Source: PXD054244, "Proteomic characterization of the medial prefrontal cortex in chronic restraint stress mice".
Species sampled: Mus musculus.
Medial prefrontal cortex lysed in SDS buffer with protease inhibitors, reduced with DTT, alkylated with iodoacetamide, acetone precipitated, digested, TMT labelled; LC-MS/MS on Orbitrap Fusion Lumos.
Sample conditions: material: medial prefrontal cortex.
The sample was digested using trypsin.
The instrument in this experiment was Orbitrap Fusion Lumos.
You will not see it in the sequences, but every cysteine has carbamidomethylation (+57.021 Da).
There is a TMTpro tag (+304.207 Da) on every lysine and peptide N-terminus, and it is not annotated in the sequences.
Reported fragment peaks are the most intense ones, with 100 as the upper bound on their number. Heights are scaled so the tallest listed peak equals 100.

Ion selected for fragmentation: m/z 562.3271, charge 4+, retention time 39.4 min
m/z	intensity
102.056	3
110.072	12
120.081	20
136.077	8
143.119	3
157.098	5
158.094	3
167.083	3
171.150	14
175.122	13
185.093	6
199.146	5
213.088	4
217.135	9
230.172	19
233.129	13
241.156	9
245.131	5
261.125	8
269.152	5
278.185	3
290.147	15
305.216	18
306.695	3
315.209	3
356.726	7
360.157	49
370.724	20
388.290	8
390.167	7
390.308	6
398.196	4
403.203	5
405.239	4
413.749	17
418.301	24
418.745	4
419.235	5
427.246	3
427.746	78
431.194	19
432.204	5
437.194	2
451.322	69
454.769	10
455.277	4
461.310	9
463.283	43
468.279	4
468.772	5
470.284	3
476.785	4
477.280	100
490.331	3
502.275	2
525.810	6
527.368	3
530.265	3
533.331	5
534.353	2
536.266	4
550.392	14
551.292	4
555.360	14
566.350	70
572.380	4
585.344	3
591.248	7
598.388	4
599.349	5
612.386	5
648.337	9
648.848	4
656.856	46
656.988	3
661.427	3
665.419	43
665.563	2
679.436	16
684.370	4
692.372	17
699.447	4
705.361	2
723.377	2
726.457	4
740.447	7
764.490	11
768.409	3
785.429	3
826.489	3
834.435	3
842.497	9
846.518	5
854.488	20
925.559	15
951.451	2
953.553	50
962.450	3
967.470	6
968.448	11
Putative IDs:
* IHGQNVPFDAVVVDK (near certain, 99%)
Mass error: +3.4 ppm
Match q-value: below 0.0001
Protein match: Calsyntenin-1 (Clstn1, Q9EPL2)
Position in protein: 89-103
Organism: Mus musculus
Neutral mass: 2245.279 Da
Order taken from the database: F8-D9
Explained peaks: [(477.280, "b6++"), (427.746, "b5++"), (566.350, "y2+"), (451.322, "y1+"), (953.553, "b6+"), (360.157, "internal PFD"), (656.856, "b9++"), (665.419, "y3+"), (418.301, "b1+"), (854.488, "b5+"), (370.724, "b4++"), (120.081, "imm F"), (431.194, "internal PFDA"), (305.216, "tag ion"), (692.372, "b10++"), (925.559, "a6+"), (171.150, "internal VV-CO"), (555.360, "b2+"), (110.072, "imm H"), (764.490, "y4+"), (648.337, "b9-NH3++"), (217.135, "internal PF-CO"), (740.447, "b4+"), (525.810, "b7++"), (390.308, "a1+"), (468.772, "b6-NH3++"), (419.235, "b5-NH3++"), (245.131, "internal PF"), (612.386, "b3+"), (199.146, "internal VV"), (468.279, "b6-H2O++"), (418.745, "b5-H2O++"), (826.489, "a5+"), (530.265, "internal PFDAV"), (278.185, "b2++"), (527.368, "a2+"), (306.695, "b3++"), (437.194, "internal HGQN")]